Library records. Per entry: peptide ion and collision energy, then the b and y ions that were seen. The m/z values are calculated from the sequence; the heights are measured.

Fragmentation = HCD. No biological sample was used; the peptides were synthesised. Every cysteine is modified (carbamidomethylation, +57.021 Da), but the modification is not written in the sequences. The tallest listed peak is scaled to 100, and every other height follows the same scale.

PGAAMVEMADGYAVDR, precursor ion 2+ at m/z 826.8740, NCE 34
175.12 [100](y1) 1126.48 [82](y10) 226.12 [63](b3) 1225.55 [57](y11)
297.16 [52](b4) 680.34 [43](y6) 428.20 [32](b5) 997.44 [30](y9)
866.40 [30](y8) 155.08 [28](b2) 1356.59 [27](y12) 1427.63 [13](y13)
787.35 [12](b8)

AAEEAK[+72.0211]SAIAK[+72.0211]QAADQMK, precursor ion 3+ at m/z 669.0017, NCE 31
663.31 [100](y6) 592.28 [70](y5) 147.11 [57](y1) 791.37 [49](y7)
1062.52 [44](y9) 496.25 [43](y8^2) 143.08 [36](b2) 401.17 [33](b4)
830.39 [33](b8) 672.32 [33](b6) 943.47 [32](b9) 991.49 [29](y8)
521.24 [28](y4) 472.20 [26](b5) 272.12 [23](b3) 278.15 [18](y2)
759.35 [17](b7) 406.21 [16](y3) 1014.51 [12](b10) 396.19 [9](y7^2)
1175.61 [8](y10) 1333.68 [7](y12) 667.34 [6](y12^2) 607.82 [5](b11^2)
800.40 [4](b15^2) 336.66 [3](b6^2) 1214.63 [3](b11) 531.77 [3](y9^2)
296.64 [2](y5^2) 1246.65 [1](y11)

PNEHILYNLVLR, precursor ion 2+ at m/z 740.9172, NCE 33
890.55 [100](y7) 1003.63 [58](y8) 777.46 [34](y6) 478.20 [34](b4)
1140.69 [23](y9) 175.12 [20](y1) 212.10 [20](b2) 341.15 [18](b3)
591.29 [17](b5) 570.85 [13](y9^2) 614.40 [12](y5) 1269.73 [11](y10)
692.39 [9](y11^2) 704.37 [8](b6) 981.48 [8](b8) 1094.56 [8](b9)
288.20 [6](y2) 387.27 [4](y3) 867.44 [4](b7) 500.36 [4](y4)
491.24 [4](b8^2) 1383.77 [3](y11) 635.37 [3](y10^2) 1193.63 [2](b10)
547.79 [2](b9^2)